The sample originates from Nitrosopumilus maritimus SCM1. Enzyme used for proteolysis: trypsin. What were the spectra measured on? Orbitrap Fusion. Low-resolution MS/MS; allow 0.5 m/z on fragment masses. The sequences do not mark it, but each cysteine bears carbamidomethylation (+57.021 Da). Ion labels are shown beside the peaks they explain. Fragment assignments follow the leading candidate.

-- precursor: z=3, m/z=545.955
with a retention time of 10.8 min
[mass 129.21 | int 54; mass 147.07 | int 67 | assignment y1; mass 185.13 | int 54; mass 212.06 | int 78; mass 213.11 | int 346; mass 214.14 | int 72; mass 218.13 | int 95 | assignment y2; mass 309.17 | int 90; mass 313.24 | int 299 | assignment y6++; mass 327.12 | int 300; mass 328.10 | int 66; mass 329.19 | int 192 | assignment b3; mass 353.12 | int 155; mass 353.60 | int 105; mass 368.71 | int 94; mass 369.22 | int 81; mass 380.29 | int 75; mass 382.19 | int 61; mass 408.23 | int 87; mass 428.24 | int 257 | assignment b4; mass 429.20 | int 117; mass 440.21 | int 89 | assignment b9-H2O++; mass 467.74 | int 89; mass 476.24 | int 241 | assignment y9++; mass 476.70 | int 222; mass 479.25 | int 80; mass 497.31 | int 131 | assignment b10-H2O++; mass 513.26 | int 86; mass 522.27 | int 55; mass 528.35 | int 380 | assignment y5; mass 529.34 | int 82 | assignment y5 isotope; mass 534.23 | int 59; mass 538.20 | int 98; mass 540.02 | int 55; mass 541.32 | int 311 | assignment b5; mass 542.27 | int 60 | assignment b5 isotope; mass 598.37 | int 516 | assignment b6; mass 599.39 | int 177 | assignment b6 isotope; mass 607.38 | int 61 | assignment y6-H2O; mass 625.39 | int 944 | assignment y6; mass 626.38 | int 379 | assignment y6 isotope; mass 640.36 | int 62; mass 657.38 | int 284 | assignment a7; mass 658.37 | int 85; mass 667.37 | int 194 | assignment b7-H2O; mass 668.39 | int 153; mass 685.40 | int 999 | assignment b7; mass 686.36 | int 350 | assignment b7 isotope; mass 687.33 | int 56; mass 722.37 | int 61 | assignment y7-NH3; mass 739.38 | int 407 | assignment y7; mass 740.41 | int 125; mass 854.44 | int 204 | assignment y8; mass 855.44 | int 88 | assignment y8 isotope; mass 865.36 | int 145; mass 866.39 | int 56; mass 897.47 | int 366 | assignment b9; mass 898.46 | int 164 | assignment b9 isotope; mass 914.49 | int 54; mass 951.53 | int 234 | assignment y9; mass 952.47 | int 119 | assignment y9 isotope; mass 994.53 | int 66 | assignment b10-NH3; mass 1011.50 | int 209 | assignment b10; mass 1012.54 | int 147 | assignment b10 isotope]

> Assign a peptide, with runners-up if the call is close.
RGDVLGSPDNPPNVAK
Estimated confidence: 0.99

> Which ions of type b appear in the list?
b3, b4, b5, b6, b7, b9 and b10.

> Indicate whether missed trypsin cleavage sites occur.
1 missed: after R1.

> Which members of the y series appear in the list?
y1, y2, y5, y6, y7, y8 and y9.